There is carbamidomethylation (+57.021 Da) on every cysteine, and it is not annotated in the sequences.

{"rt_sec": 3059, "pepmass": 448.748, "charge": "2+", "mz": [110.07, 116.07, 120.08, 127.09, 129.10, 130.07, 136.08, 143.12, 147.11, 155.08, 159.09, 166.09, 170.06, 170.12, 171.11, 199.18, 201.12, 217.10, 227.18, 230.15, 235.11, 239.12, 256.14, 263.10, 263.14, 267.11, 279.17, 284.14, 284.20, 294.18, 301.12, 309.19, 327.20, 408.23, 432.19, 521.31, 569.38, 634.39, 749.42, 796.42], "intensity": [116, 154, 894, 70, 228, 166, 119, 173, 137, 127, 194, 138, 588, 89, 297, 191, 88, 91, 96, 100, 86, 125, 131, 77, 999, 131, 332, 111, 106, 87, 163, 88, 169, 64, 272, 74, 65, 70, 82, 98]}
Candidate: FDILNFK (confidence 99%)
Molecular formula: C44H65N9O11 | Calculated mass: 895.4804 Da | Explained intensity: 24% | Bond coverage: 6 of 6 | Protein: Pleckstrin homology domain protein OPY1 (OPY1, P38271) | Measured neutral mass: 895.481 Da | Order not fixed by the main ion series: none
Assigned peaks: {"imm F": 120.08, "y1-H2O": 129.10, "y1": 147.11, "a2": 235.11, "b2": 263.10, "y2": 294.18, "y3": 408.23, "y4": 521.31, "y5": 634.39, "y6": 749.42}

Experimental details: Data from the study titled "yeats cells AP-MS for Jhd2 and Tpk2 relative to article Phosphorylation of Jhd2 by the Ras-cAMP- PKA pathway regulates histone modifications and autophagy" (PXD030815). This one is from Saccharomyces cerevisiae. Recorded for this sample: material: affinity-purified protein complexes from cell lysate; medium: YPD rich medium; time: grown to OD600 1.0; extract: anti-FLAG or IgG bead affinity purification, on-bead trypsin digest. Enzyme: trypsin. Peptides were fragmented with HCD and the spectra were recorded on Q Exactive HF.